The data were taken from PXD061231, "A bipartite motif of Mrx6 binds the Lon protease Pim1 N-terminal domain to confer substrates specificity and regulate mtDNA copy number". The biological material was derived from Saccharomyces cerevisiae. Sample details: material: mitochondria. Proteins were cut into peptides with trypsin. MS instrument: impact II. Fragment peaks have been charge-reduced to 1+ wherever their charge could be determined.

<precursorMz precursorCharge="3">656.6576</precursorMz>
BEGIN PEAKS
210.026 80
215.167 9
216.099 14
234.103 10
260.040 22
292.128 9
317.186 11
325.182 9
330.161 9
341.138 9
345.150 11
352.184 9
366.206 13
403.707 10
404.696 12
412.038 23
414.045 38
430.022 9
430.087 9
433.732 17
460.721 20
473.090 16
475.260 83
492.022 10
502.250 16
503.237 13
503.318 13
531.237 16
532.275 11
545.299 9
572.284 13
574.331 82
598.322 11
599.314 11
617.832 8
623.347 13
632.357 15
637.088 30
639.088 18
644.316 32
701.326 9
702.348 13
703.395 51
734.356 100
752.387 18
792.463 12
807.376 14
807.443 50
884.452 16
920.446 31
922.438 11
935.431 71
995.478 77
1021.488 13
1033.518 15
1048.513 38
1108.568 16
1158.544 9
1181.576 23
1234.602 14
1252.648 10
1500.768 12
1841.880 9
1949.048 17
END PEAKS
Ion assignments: y3 at 317.186; y8(2+) at 460.721; y5 at 475.260; a4 at 503.237; b4 at 531.237; y10-H2O(2+) at 572.284; y6 at 574.331; b5 at 644.316; y7 at 734.356; b6 at 807.376; y8 at 920.446; b7 at 935.431; y9 at 1033.518; b8 at 1048.513; b9 at 1234.602
Likeliest peptide: MRNELYQLWC(cam)VASAAR
Est. probability: 99%
Mods: carbamidomethylation on C10
Share of listed intensity explained: 39%
Cleavages seen: 9 of 15
Protein: Uncharacterized protein YBR230W-A (YBR230W-A, Q3E762)
Position in protein: 1-16
Protein's organism: Saccharomyces cerevisiae